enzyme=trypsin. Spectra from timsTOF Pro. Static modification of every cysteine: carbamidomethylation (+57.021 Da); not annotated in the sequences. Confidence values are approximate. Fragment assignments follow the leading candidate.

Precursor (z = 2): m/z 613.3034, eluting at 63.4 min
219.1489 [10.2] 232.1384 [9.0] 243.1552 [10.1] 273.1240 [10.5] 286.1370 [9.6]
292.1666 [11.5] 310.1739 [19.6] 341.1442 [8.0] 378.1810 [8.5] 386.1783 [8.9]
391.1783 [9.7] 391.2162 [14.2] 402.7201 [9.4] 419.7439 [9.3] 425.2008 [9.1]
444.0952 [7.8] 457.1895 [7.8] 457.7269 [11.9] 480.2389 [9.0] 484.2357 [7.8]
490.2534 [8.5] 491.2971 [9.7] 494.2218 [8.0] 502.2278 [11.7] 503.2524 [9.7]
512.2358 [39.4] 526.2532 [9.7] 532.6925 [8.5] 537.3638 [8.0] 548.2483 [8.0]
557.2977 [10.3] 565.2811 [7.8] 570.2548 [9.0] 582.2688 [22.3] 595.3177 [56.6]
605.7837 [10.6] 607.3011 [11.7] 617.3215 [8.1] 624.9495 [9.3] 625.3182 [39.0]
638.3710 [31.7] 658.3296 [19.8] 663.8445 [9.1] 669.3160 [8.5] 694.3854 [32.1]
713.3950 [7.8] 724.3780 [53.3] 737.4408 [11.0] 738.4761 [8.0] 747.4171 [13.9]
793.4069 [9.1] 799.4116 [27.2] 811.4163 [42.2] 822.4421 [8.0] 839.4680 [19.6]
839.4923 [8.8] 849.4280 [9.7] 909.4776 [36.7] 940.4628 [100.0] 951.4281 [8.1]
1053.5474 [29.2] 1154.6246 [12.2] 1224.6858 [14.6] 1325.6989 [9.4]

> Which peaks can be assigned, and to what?
mz,ion
310.17,y2
425.20,y3
512.24,y4
625.32,y5
724.38,y6
811.42,y7
940.46,y8
1053.55,y9
286.14,b3
292.17,y2-H2O
494.22,y4-H2O
607.30,y5-H2O
793.41,y7-H2O

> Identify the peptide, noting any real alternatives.
- DGLESVISDYK: 99%

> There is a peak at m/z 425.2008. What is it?
You are looking at y3 at m/z 425.2008, which corresponds to the last 3 residues (DYK), charge 1+.

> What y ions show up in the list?
y2, y3, y4, y5, y6, y7, y8 and y9.

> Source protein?
Complement C5 (c5, A0A8C7QHH6, Oncorhynchus mykiss), residues 1458 to 1468; number of other genes with the same peptide: 3.